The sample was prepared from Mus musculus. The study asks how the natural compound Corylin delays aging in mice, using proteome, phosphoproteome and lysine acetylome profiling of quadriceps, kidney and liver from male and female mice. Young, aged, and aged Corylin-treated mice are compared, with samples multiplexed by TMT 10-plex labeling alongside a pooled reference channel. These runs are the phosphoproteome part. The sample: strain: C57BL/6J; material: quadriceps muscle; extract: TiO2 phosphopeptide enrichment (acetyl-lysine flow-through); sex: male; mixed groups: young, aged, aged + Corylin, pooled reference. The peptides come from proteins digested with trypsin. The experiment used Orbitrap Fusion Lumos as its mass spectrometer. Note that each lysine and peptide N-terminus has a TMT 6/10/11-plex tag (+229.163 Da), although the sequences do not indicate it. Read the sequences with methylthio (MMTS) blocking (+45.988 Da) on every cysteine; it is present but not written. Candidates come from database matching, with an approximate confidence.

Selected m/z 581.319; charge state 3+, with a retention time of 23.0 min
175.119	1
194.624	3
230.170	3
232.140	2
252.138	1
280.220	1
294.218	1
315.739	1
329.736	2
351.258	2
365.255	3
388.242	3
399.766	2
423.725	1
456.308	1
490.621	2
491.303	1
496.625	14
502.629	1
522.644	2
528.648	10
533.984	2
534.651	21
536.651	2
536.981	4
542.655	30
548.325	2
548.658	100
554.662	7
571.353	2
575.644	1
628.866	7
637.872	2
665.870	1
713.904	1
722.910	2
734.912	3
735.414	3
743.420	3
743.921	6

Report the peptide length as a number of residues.
11 residues.

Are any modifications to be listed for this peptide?
Yes, namely phosphorylation on S4.

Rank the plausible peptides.
KAAS(+79.97)LTEDRGR
Match confidence: 0.99

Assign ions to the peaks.
precursor-H3PO4^3 548.658, b8-H3PO4^2 628.866, y3 388.242, y3^2 194.624, cleaved tag 230.170, b3^2 365.255, b4-H3PO4^2 399.766, y2 232.140, b7-H3PO4^2 571.353, b2^2 329.736, precursor-NH3^3 575.644, y4^2 252.138, b5-H3PO4^2 456.308, b1^2 294.218, y1 175.119, y7^2 423.725

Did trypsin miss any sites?
The chain stayed uncut after K1 and R9, which makes 2.

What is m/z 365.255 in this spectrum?
At m/z 365.255 the ion is b3^2, which denotes the first 3 residues (KAA), charge 2+.